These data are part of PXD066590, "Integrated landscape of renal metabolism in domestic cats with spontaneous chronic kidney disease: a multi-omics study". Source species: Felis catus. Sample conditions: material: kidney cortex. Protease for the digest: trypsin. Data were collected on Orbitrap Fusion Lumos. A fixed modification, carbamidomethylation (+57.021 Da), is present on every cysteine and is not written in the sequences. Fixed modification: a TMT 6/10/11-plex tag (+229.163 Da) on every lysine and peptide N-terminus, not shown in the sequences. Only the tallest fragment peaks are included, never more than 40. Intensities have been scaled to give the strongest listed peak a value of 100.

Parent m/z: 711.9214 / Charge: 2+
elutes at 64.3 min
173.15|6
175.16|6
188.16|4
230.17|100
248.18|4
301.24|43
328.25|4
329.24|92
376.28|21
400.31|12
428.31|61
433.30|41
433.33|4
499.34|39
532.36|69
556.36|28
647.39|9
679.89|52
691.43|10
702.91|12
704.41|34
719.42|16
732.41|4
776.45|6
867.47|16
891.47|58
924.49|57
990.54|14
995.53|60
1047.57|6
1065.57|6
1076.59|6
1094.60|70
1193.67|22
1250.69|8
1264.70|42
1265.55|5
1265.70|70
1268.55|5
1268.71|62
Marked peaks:
m/z 230.17: cleaved tag
m/z 329.24: b1+
m/z 1094.60: y9+
m/z 532.36: y3+
m/z 428.31: b2+
m/z 995.53: y8+
m/z 891.47: b7+
m/z 924.49: y7+
m/z 301.24: a1+
m/z 433.30: y2+
m/z 499.34: b3+
m/z 704.41: y5+
m/z 556.36: b4+
m/z 376.28: y1+
m/z 719.42: b5+
m/z 867.47: y6+
m/z 990.54: b8+
m/z 400.31: a2+
m/z 702.91: precursor-H2O++
m/z 691.43: a5+
m/z 647.39: y4+
m/z 1076.59: y9-H2O+
m/z 776.45: b6+
m/z 1047.57: b9+
Candidate: VVAGYGDVGK
Estimated confidence: high
Molecular formula: C59[13C]8H109N13[15N]2O18 | Intensity explained: 75% | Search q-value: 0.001 | From protein: S-adenosyl-L-homocysteine hydrolase NAD binding domain-containing protein (AHCY, A0ABI7Z0G6) | Position in protein: 225-234 | Neutral mass: 1421.828 Da | Order not shown by the fragments: none